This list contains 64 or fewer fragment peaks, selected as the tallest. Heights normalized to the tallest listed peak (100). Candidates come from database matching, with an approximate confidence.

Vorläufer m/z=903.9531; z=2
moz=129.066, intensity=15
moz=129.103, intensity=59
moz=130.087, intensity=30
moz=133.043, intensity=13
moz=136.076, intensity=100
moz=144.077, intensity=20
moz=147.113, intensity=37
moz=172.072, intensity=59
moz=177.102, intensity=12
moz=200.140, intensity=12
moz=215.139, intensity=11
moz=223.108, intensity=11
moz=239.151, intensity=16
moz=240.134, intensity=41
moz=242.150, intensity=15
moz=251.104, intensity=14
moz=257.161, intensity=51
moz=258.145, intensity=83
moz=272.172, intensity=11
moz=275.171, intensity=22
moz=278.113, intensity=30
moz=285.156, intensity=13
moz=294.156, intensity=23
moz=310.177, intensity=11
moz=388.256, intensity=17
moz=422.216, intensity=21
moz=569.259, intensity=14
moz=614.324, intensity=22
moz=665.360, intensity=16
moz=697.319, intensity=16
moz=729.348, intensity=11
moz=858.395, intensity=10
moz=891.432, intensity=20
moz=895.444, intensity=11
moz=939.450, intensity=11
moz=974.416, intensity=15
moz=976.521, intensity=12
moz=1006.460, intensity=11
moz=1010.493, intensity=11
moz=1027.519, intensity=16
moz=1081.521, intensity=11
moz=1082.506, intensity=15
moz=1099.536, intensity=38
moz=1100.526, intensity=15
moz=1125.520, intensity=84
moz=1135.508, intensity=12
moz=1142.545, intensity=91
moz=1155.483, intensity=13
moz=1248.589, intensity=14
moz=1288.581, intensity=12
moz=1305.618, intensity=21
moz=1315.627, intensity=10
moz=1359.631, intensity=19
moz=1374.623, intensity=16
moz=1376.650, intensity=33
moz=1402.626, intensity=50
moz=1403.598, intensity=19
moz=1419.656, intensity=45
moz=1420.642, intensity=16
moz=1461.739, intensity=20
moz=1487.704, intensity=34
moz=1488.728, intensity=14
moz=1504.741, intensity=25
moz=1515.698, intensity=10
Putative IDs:
#1 (+43.01)-QLEDGRTLADYNIQK, 0.80
#2 anything else, 0.20
Precursor neutral mass: 1805.892 Da
Interpreted peaks: immonium Y (136.076), b10 (1142.545), b10-NH3 (1125.520), y2-NH3 (258.145), y1-H2O (129.103), b1 (172.072), a2 (257.161), b12-NH3 (1402.626), b12 (1419.656), y1 (147.113), y1-NH3 (130.087), internal-YN (278.113), y13-H2O (1504.741), y2 (275.171), b11 (1305.618), a1 (144.077), y3 (388.256), b9 (1027.519), y5 (665.360), internal-IQ (242.150), b2 (285.156), b11-NH3 (1288.581), b9-NH3 (1010.493), b8-NH3 (939.450), internal-TL (215.139), parent-NH3(2+) (895.444), b13-NH3 (1515.698)

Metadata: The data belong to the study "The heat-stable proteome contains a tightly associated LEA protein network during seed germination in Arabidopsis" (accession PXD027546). Species sampled: Arabidopsis thaliana. Sample details: strain: Col-0; genotype: wild type; extract: heat-stable protein fraction. The digest was prepared with trypsin. Mass spectrometer Q Exactive HF, fragmentation HCD.